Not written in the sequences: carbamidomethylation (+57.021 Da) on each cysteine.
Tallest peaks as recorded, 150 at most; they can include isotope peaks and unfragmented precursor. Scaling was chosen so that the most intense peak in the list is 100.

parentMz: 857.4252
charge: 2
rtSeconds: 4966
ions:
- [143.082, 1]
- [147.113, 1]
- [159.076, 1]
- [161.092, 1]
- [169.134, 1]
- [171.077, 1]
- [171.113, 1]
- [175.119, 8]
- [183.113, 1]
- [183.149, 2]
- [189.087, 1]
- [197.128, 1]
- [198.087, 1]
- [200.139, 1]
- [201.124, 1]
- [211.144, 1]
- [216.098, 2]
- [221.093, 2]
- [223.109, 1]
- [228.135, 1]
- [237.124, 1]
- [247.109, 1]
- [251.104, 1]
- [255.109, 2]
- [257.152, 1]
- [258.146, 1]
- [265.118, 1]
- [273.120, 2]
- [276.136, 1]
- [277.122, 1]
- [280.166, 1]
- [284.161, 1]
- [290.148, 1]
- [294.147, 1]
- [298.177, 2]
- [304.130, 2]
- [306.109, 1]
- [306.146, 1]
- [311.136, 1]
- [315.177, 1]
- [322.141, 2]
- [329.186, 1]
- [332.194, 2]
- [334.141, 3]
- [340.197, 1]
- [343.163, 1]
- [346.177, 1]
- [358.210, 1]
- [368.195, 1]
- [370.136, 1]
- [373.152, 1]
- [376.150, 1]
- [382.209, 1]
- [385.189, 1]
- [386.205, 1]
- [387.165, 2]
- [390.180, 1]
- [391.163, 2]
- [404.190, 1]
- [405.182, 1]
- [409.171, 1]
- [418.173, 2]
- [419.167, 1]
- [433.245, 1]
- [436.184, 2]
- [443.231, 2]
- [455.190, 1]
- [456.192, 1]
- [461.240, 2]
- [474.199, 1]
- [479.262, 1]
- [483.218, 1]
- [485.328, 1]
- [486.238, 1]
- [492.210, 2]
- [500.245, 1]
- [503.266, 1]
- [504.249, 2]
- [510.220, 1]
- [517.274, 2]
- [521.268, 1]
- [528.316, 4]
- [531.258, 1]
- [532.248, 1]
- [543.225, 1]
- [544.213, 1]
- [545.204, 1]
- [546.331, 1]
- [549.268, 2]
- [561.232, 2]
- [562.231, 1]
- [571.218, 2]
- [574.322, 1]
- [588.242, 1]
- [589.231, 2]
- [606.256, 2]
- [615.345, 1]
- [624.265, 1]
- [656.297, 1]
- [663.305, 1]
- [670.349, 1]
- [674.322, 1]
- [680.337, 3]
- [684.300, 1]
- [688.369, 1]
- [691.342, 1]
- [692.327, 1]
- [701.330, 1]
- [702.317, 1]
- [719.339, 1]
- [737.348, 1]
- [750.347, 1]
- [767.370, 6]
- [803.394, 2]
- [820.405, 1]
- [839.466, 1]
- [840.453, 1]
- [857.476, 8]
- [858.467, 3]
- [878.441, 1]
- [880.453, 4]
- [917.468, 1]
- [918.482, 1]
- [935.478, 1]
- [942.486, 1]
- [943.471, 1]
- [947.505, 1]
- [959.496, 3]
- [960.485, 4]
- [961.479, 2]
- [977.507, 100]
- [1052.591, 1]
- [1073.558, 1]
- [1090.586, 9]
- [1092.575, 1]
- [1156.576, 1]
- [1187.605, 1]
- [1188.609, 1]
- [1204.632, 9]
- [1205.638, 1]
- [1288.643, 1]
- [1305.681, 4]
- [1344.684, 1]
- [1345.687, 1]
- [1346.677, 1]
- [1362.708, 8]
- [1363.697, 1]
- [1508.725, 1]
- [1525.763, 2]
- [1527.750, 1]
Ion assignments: internal GT = 159.076, a2 = 161.092, b2-18 = 171.077, y1 = 175.119, internal LS-18 = 183.113, internal IP-28 = 183.149, b2 = 189.087, internal TN-18 = 198.087, internal NI-28 = 200.139, internal LS = 201.124, internal IP = 211.144, internal TN = 216.098, internal YG = 221.093, internal SY-28 = 223.109, internal NI = 228.135, internal TY-28 = 237.124, internal TY-18 = 247.109, internal SY = 251.104, internal TY = 265.118, y2-17 = 273.120, internal PLS-18 = 280.166, y2 = 290.148, internal PLS = 298.177, internal TYG-18 = 304.130, internal TYG = 322.141, b3-18 = 334.141, internal LND = 343.163, internal GTNI = 386.205, y3-17 = 387.165, b4-18 = 391.163, y3 = 404.190, b4 = 409.171, internal YGTN = 436.184, internal PLSY = 461.240, b5-18 = 492.210, y4-17 = 500.245, b5 = 510.220, y4 = 517.274, internal PLSYL = 574.322, b6-18 = 606.256, b6 = 624.265, y5-17 = 663.305, y5 = 680.337, internal PLSYLN = 688.369, b7-18 = 719.339, b7 = 737.348, y6-17 = 750.347, y6 = 767.370, y7 = 880.453, y8-18 = 959.496, y8-17 = 960.485, y8 = 977.507, y9-17 = 1073.558, y9 = 1090.586, y10-17 = 1187.605, y10-17 M+1 = 1188.609, y10 = 1204.632, y10 M+1 = 1205.638, y11-17 = 1288.643, y11 = 1305.681, y12-18 = 1344.684, y12-18 M+1 = 1345.687, y12 = 1362.708, y13 = 1525.763
Top candidate: STYGTNIPLSYLNDR (0.99)
Elemental formula: C75H116N20O26; Theoretical neutral mass: 1712.8370 Da; Precursor error: -0.7 ppm; Explained intensity: 72%; Backbone bonds with an ion: 13 of 14; Precursor neutral mass: 1712.836 Da

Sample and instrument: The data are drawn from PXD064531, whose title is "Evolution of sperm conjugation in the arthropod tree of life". Sample conditions: organism: Cuerna striata; material: spermatostyles (pooled from several males); extract: SDS-PAGE gel slice, in-gel tryptic digest; fraction: gel slice 3. Enzymatic digestion was performed using trypsin. Instrument used: Orbitrap Fusion Lumos.